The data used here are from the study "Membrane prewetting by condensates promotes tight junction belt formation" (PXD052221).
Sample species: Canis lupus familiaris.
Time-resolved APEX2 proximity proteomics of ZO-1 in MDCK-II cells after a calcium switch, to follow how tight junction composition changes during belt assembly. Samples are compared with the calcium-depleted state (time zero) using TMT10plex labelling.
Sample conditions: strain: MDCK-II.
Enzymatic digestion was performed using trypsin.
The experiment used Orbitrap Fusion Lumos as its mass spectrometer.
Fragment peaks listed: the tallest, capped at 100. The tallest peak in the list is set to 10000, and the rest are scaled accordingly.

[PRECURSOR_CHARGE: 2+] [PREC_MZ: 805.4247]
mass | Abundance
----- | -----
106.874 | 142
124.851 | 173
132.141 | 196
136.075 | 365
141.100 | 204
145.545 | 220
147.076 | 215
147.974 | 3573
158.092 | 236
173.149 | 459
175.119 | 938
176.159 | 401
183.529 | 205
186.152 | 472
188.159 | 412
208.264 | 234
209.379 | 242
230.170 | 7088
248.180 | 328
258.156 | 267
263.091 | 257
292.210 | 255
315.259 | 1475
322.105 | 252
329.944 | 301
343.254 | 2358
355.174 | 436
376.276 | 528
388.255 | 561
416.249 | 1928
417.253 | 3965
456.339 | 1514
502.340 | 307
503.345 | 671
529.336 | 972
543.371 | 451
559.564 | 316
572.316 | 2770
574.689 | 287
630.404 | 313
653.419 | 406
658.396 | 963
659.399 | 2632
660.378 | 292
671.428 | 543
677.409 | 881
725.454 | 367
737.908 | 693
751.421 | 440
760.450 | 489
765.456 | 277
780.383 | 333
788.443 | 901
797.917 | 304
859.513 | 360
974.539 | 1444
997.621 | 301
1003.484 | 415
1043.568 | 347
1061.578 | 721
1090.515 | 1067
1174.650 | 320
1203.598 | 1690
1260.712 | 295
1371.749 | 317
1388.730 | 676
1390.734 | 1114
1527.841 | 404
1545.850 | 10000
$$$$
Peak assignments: 175.119 = y_1; 343.254 = b_1; 456.339 = b_2; 543.371 = b_3; 671.428 = b_4; 859.513 = b_6; 974.539 = b_7; 1061.578 = b_8; 1174.650 = b_9; 158.092 = y_1-NH3; 258.156 = y_2-CH4SO; 572.316 = y_5-CH4SO; 1003.484 = y_9-CH4SO; 1090.515 = y_10-CH4SO; 1203.598 = y_11-CH4SO; 653.419 = b_4-H2O; 1043.568 = b_8-H2O; 315.259 = a_1; 230.170 = whole tag
Best match: (tmt)-ILSQSTDSLNM(ox)R
Confidence: 99%
PTMs: a TMT 6/10/11-plex tag on the N-terminus and oxidation on M11
Matched intensity: 37%
Bonds covered: 9 of 11
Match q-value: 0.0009
Neutral mass: 1608.835 Da
Order taken from the database: S5-T6, N10-M11